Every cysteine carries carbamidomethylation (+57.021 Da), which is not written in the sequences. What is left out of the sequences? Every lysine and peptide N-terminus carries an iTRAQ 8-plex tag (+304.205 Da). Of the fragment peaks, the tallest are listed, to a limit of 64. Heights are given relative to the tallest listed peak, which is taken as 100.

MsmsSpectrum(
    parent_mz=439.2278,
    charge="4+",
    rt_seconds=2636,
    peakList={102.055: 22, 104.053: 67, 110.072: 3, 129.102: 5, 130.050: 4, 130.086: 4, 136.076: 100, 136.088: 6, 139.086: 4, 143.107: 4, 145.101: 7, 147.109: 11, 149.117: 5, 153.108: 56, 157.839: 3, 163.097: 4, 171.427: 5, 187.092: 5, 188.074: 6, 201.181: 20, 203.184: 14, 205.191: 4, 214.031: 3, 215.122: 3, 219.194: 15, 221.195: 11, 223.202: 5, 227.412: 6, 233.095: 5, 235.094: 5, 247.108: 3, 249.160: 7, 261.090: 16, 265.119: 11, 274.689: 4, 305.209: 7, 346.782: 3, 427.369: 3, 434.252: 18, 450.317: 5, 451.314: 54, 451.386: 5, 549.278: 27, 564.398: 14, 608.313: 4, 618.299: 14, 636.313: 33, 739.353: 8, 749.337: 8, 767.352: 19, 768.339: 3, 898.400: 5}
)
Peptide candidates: {"EDSMMEYLK": 0.99}
Chemical formula: C62[13C]14H124N16[15N]2O24S2
Precursor error: -3.8 ppm
Intensity explained: 61%
Bonds covered: 6 of 8
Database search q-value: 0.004
Measured neutral mass: 1752.882 Da
Order not shown by the fragments: M5-Y7
Fragment ions: Imm-Y = 136.076, Imm-M = 104.053, y(1) = 451.314, b(3) = 636.313, b(2) = 549.278, Imm-E = 102.055, b(4) = 767.352, b(1) = 434.252, internal-ME = 261.090, y(2) = 564.398, b(3)-H2O = 618.299, a(4) = 739.353, b(4)-H2O = 749.337, tag ion = 305.209, internal-ME-CO = 233.095, a(3) = 608.313

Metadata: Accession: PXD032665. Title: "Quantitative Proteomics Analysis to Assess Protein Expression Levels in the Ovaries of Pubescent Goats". Species: Capra hircus. Proteolysis was carried out with trypsin. The peptides were measured on Q Exactive HF.